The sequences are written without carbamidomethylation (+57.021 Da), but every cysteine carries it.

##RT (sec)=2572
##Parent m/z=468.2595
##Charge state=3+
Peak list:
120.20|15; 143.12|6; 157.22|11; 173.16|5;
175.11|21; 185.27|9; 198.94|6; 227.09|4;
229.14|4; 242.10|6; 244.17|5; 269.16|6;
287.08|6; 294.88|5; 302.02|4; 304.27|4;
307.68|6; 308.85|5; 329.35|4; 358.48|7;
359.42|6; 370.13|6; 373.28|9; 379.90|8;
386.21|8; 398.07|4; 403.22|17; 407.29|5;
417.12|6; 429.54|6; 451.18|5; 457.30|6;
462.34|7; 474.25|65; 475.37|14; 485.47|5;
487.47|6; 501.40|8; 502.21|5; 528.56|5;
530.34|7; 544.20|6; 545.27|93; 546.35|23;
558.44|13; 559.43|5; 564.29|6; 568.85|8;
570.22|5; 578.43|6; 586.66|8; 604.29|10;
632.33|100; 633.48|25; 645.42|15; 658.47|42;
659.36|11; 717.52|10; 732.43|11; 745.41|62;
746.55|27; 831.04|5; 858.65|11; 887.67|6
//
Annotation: 175.11: y1, 227.09: b2-NH3, 244.17: b2, 304.27: y2, 373.28: b7 2+, 403.22: y3, 474.25: y4, 475.37: y4 M+1, 545.27: y5, 546.35: y5 M+1, 632.33: b6, 633.48: b6 M+1, 658.47: y12 2+ or y6, 745.41: b7, 746.55: b7 M+1
Suggested sequence: SRTGTEILAAVER
Assignment confidence: confident
Other possibilities: n/a
Modifications: none | Molecular formula: C58H103N19O21 | Calculated mass: 1401.7576 Da | Explained intensity: 60% | Bonds covered: 8 of 12 | Organism: Methylorubrum extorquens | Measured neutral mass: 1401.757 Da | Residues the ladder does not order: S1-R2, T3-E6

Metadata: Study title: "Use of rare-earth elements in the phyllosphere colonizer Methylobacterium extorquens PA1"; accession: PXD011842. Origin (species): Methylorubrum extorquens PA1. Sample conditions: strain: PA1; material: bacterial cells. Proteins were cut into peptides with trypsin. Acquisition: HCD on Orbitrap Fusion. Expect fragment mass errors of up to 0.5 m/z.